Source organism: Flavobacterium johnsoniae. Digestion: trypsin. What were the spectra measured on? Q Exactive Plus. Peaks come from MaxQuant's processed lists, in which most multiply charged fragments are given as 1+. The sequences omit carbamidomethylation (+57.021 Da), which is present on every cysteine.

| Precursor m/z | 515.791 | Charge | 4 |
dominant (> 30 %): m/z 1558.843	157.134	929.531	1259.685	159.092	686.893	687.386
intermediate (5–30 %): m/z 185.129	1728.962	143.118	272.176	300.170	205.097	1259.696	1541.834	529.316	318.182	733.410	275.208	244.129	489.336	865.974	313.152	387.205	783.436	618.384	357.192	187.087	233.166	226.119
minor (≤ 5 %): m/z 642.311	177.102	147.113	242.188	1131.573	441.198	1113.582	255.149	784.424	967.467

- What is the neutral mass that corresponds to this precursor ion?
  A neutral mass of 2059.135 Da follows from (m/z − 1.00728) × 4.

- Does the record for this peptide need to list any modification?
  No, there is none to report.

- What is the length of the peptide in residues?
  The peptide has 18 residues.

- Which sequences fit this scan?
  ALFGIWLSDKPVDETLKK
Confidence in the match: very strong, 99%
Other contenders: none

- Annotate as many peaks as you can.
  147.113: y1, 157.134: a2, 159.092: W immonium, 177.102: int FG-CO, 185.129: b2, 205.097: int FG, 242.188: int LK, 244.129: int DK, 272.176: int IW-CO, 275.208: y2, 300.170: int IW, 318.182: int LFG, 357.192: int GIW, 387.205: int WLS, 441.198: int PVDE, 489.336: y4, 529.316: y9 2+, 618.384: y5, 686.893: y12 2+, 687.386: p 3+, 733.410: y6, 929.531: y8, 1259.685: y11, 1541.834: y13-NH3, 1558.843: y13, 1728.962: y15

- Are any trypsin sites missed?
  1, C-terminal to K17.

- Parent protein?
  Chalcone isomerase-like (SAMN05444388_103442, A0A1M7D2B4), residues 169 to 186; it is shared, with other genes numbering 1.

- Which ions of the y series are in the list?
  y1, y2, y4, y5, y6, y8, y9, y11, y12, y13 and y15.

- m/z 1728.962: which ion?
  m/z 1728.962 is assigned as y15, that is, the last 15 residues (GIWLSDKPVDETLKK), charge 1+.